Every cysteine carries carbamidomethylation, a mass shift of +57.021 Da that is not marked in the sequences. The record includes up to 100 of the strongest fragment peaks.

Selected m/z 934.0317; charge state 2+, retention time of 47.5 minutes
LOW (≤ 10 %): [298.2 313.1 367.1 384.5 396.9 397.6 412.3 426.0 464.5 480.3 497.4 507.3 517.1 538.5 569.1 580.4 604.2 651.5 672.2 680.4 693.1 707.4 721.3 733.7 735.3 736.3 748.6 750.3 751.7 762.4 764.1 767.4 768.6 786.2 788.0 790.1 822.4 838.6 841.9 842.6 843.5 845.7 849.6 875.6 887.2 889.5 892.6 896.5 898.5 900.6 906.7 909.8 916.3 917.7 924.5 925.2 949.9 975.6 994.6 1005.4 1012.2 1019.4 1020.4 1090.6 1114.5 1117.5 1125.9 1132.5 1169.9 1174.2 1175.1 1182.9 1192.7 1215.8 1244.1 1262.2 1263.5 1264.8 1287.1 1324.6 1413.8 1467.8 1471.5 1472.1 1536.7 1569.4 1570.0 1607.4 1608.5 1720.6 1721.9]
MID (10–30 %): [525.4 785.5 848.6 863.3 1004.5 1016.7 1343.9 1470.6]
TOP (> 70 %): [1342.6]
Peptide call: AIIVGAPAGIGVLMSDAALK
Reliability: highly likely
Modified residues: none
Formula: C84H147N21O24S
Precursor error: -8.6 ppm
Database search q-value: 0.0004
Source protein: Propanediol utilization microcompartment protein PduB (pduB, A0A1F2PF52)
Position in protein: 178-197
Species: Acetobacterium wieringae
Precursor neutral mass: 1866.049 Da
Cleavage: one end was not made by the enzyme
Stretches of unproven order: A1-I2, P7-A8, G11-V12, S15-A17, A18-L19
Peak identities: [(313.1, "y3-H2O"), (426.0, "a5"), (507.3, "b6-H2O"), (525.4, "b6"), (693.1, "b8"), (707.4, "y15^2"), (735.3, "y7"), (736.3, "y7 13C"), (750.3, "b9"), (785.5, "y17^2"), (841.9, "y18^2"), (848.6, "y8"), (849.6, "y8 13C"), (863.3, "b10"), (1004.5, "y10"), (1005.4, "y10 13C"), (1019.4, "b12"), (1020.4, "b12 13C"), (1117.5, "y11"), (1132.5, "b13"), (1263.5, "b14"), (1324.6, "y14-H2O"), (1342.6, "y14"), (1413.8, "y15"), (1470.6, "y16"), (1471.5, "y16 13C"), (1536.7, "b17"), (1720.6, "b19")]

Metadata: The study covers Acetobacterium wieringae and Anaerotignum neopropionicum DSM 3847. Sample details: strain: Acetobacterium wieringae strain JM + Anaerotignum neopropionicum DSM 3847; material: cell pellet; treatment: carbon monoxide with 20 mM acetate; medium: basal medium with 1 mM formate, 0.1 g/L yeast extract, 20 mM acetate, CO/N2/CO2 (50:30:20) headspace; time: day 4; extract: SDS lysate, in-gel trypsin digest; fraction: gel slice 2. The sample was digested using trypsin. Fragmentation was carried out by CID, with LTQ Orbitrap as the instrument. The fragment scans are low resolution (about ±0.5 m/z).